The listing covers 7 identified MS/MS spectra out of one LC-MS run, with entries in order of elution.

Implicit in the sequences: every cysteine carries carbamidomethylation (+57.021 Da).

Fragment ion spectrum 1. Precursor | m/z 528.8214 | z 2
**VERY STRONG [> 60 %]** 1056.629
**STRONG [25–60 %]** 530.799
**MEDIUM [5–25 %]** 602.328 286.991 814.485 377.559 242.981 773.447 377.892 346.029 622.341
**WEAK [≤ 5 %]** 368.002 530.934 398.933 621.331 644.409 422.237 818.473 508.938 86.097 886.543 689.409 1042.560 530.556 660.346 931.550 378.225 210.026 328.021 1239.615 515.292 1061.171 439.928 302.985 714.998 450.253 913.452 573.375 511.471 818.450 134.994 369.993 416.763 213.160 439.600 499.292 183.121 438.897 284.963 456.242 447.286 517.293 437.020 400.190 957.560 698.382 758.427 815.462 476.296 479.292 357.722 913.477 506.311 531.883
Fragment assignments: 573.375 (y6); 644.409 (y7); 773.447 (y8); 886.543 (y9); 957.560 (y10); 479.292 (y10++); 378.225 (y8-H2O++); 86.097 (imm(L/I))
Peptide: VAIEAVKAAGK - probable, 90%
Calculated mass: 1055.6339 Da | Intensity explained: 8%

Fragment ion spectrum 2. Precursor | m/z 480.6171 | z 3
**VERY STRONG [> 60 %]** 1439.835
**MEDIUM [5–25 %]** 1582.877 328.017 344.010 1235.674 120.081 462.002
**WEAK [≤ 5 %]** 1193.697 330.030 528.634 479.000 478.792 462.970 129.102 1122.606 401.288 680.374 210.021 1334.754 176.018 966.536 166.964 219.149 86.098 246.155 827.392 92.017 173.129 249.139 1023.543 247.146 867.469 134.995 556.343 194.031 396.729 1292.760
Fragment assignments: 867.469 (y7); 966.536 (y8); 1193.697 (y10); 1292.760 (y11); 247.146 (b2); 129.102 (y1-H2O); 556.343 (b5-NH3); 219.149 (a2); 1439.835 (precursor); 86.098 (imm(L/I)); 120.081 (imm(F))
Peptide: FVVKVVNQELHK - probable, 90%
Calculated mass: 1438.8296 Da | Intensity explained: 57% | Organism: Pseudomonas fluorescens

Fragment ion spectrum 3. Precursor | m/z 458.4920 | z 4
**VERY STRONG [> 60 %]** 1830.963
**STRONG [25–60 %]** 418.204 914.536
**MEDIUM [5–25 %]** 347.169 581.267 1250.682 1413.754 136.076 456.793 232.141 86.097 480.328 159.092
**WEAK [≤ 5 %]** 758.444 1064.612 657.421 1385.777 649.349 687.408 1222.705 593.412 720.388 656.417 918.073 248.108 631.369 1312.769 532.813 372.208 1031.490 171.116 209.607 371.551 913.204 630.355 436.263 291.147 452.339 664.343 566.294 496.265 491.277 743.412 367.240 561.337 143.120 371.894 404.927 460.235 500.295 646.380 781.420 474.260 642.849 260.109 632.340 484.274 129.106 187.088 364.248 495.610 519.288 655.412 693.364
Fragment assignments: 232.141 (y2); 347.169 (y3); 418.204 (y4); 209.607 (y4++); 581.267 (y5); 1064.612 (b10); 532.813 (b10++); 1250.682 (b11); 1413.754 (b12); 495.610 (b13+++); 474.260 (b9-H2O++); 143.120 (a2); 1222.705 (a11); 1830.963 (precursor); 86.097 (imm(L/I)); 136.076 (imm(Y)); 159.092 (imm(W))
Peptide: LGIVKEHTSVWYADGR - probable, 90%
Calculated mass: 1829.9424 Da | Intensity explained: 67% | Organism: Pseudomonas fluorescens

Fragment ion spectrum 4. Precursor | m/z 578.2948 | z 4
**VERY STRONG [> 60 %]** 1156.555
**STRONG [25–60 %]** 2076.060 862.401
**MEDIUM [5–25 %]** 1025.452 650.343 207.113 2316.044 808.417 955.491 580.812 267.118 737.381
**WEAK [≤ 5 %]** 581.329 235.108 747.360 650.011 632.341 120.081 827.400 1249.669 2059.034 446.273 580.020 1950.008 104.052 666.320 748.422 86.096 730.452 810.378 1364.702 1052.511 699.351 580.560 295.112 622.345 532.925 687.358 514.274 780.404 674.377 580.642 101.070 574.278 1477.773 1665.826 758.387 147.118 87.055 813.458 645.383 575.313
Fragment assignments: 446.273 (y4); 575.313 (y5); 674.377 (y6); 1249.669 (y11); 1364.702 (y12); 1477.773 (y13); 650.011 (y18+++); 2076.060 (y19); 235.108 (b2); 813.458 (y7-NH3); 580.812 (y10-H2O++); 2059.034 (y19-NH3); 810.378 (b15-NH3++); 207.113 (a2); 86.096 (imm(L/I)); 101.070 (imm(Q)); 120.081 (imm(F))
Peptide: SFQGGRAELDAQGYRVESLAR - probable, 90%
Calculated mass: 2309.1513 Da | Intensity explained: 27% | Organism: Pseudomonas fluorescens

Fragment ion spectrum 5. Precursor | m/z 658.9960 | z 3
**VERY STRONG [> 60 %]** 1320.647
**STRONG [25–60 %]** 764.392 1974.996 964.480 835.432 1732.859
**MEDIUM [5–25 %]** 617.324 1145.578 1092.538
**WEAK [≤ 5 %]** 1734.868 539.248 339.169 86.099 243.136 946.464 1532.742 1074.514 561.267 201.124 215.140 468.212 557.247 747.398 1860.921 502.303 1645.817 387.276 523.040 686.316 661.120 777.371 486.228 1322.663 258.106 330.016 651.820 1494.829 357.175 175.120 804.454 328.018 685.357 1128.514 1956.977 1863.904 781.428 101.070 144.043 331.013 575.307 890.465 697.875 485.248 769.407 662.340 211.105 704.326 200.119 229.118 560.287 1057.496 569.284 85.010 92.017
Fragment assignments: 175.120 (y1); 575.307 (y5); 662.340 (y6); 777.371 (y7); 890.465 (y8); 1145.578 (y11); 1532.742 (y14); 1645.817 (y15); 1732.859 (y16); 243.136 (b2); 215.140 (a2); 86.099 (imm(L/I))
Peptide: LESLYSHPSALDSADLTR - probable, 90%
Calculated mass: 1973.9694 Da | Intensity explained: 15% | Organism: Pseudomonas fluorescens

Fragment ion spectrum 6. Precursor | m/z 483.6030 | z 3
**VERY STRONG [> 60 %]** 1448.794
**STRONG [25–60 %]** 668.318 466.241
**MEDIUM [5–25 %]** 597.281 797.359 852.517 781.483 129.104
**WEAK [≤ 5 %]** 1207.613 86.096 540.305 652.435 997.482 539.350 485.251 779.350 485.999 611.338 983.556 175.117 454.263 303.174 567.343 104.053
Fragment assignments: 175.117 (y1); 303.174 (y2); 466.241 (y3); 597.281 (y4); 668.318 (y5); 797.359 (y6); 997.482 (y8); 1207.613 (y10); 539.350 (b5); 652.435 (b6); 781.483 (b7); 852.517 (b8); 983.556 (b9); 779.350 (y6-H2O); 1448.794 (precursor); 540.305 (internal-PISLE); 611.338 (internal-PISLEA); 86.096 (imm(L/I)); 104.053 (imm(M))
Peptide: IKPISLEAMYQR - confident, 99%
Calculated mass: 1447.7857 Da | Intensity explained: 95%

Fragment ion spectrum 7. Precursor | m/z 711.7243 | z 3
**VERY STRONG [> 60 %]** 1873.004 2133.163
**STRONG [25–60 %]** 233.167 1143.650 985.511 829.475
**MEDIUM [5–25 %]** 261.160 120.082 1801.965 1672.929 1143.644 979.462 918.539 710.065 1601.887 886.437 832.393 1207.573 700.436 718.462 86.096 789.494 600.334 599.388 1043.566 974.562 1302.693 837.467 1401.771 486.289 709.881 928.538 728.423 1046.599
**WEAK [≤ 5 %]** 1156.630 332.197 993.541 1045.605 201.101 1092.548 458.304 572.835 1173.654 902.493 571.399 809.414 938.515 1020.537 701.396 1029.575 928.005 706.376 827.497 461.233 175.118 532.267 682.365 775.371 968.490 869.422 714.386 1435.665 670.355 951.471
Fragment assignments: 486.289 (y4); 600.334 (y5); 728.423 (y6); 827.497 (y7); 974.562 (y8); 1045.605 (y9); 1173.654 (y10); 1302.693 (y11); 1401.771 (y12); 701.396 (y12++); 1601.887 (y14); 1672.929 (y15); 1801.965 (y16); 1873.004 (y17); 993.541 (y18++); 261.160 (b2); 332.197 (b3); 461.233 (b4); 532.267 (b5); 1156.630 (y10-NH3); 928.005 (y17-H2O++); 714.386 (b7-H2O); 985.511 (b18-NH3++); 233.167 (a2); 2133.163 (precursor); 86.096 (imm(L/I)); 120.082 (imm(F))
Peptide: FLAEASLVEQAFVKNPEIK - confident, 99%
Calculated mass: 2132.1518 Da | Intensity explained: 60% | Organism: Pseudomonas fluorescens

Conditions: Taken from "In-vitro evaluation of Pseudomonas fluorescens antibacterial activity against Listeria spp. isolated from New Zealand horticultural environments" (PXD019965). The biological material was derived from Pseudomonas fluorescens. Cultures grown 24 h in BHI broth, pelleted; whole-cell lysates urea-denatured, cysteines alkylated with iodoacetamide, trypsin digested; nanoLC-MS/MS on TripleTOF 6600 with information-dependent acquisition, ProteinPilot search against UniProt P. fluorescens. Sample conditions: material: cells; medium: BHI broth; time: 24 h growth; extract: whole-cell lysate, tryptic digest. Proteins were cut into peptides with trypsin. Spectrometer: TripleTOF 6600.